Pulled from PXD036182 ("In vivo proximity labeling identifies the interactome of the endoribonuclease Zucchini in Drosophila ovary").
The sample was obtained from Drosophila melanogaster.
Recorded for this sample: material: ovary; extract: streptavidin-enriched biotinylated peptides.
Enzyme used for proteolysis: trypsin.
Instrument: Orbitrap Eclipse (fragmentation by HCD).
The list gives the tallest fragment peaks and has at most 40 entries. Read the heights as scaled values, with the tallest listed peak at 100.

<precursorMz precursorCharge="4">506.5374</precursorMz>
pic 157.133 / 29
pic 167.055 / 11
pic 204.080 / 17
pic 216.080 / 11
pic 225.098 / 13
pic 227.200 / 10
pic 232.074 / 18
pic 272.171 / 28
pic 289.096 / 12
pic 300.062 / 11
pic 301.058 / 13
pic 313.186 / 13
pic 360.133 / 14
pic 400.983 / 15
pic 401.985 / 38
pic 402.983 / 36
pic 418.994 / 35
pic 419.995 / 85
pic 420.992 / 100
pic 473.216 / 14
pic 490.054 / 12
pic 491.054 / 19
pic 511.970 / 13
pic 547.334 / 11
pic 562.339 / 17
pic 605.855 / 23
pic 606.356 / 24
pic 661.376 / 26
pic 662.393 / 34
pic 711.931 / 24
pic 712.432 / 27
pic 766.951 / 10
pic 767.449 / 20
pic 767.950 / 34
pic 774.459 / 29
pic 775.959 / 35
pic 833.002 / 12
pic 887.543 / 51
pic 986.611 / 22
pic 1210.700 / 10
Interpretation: [Carbamidomethyl]-AC[Carbamidomethyl]AIQVLSHVLLNFKPR
Chance of being right: 70%
Precursor neutral mass: 2022.120 Da
Identified fragments:
y7	887.543
y13++	775.959
y13-NH3++ isotope	767.950
y11++	662.393
y6	774.459
y2	272.171
y12++ isotope	712.432
y5	661.376
y10++ isotope	606.356
y12++	711.931
y10++	605.855
y8	986.611
y13-NH3++	767.449
y9++	562.339
b4	473.216
b3	360.133
int. AIQ	313.186
b2	289.096
y4	547.334
y10	1210.700
y13-H2O++	766.951